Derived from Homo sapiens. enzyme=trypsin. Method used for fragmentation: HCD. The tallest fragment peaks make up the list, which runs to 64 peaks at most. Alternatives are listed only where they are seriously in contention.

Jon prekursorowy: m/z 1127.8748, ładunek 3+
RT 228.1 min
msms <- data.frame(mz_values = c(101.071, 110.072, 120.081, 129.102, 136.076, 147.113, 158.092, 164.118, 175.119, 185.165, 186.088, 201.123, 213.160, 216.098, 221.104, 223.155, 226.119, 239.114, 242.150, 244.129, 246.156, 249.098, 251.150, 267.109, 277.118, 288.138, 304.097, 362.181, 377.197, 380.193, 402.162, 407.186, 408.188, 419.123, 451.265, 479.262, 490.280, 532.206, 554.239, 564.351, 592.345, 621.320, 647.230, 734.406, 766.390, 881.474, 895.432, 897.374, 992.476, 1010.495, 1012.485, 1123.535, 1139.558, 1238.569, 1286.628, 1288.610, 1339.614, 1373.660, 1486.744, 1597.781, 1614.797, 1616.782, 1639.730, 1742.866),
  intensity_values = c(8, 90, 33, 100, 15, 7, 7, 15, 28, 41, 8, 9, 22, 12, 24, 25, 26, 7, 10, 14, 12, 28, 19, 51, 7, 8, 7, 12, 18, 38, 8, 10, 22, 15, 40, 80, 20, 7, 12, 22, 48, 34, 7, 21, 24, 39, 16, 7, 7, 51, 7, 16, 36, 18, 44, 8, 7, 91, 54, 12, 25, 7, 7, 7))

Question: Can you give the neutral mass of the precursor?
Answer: Mass (neutral) 3380.603 Da, computed as (m/z − 1.00728) × 3.

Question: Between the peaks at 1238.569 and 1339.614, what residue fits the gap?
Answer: The match is threonine (T): gap 101.045, residue mass 101.048.

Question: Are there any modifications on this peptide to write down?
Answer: Yes, it has carbamylation on the N-terminus.

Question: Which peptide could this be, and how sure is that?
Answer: [Carbamyl]-VIEHIMEDLDTNADKQLSFEEFIMLMAR
Reliability: 98%

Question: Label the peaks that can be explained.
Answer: 101.071 immonium Q; 110.072 immonium H; 120.081 immonium F; 158.092 y1-NH3; 175.119 y1; 186.088 int(NA); 201.123 int(LS); 216.098 int(TN); 223.155 int(HI-CO); 239.114 int(EH-CO); 242.150 int(QL); 244.129 int(DK); 246.156 y2; 249.098 int(EH-H2O); 251.150 int(HI); 267.109 int(EH); 277.118 int(FE); 362.181 int(IEH-H2O); 377.197 y3; 380.193 int(IEH); 402.162 int(DTNA); 490.280 y4; 621.320 y5; 734.406 y6; 766.390 b6; 881.474 y7; 895.432 b7; 1123.535 b9; 1139.558 y9; 1238.569 b10; 1286.628 y10; 1339.614 b11; 1373.660 y11; 1486.744 y12; 1597.781 y13-NH3; 1614.797 y13; 1639.730 b14

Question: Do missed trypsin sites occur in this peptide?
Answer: 1, C-terminal to K15.

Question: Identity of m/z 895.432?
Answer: m/z 895.432 is labelled b7, which refers to the first 7 residues (VIEHIME), charge 1+.

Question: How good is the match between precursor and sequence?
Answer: The m/z calculates to 1127.8770, so the error is -1.9 ppm.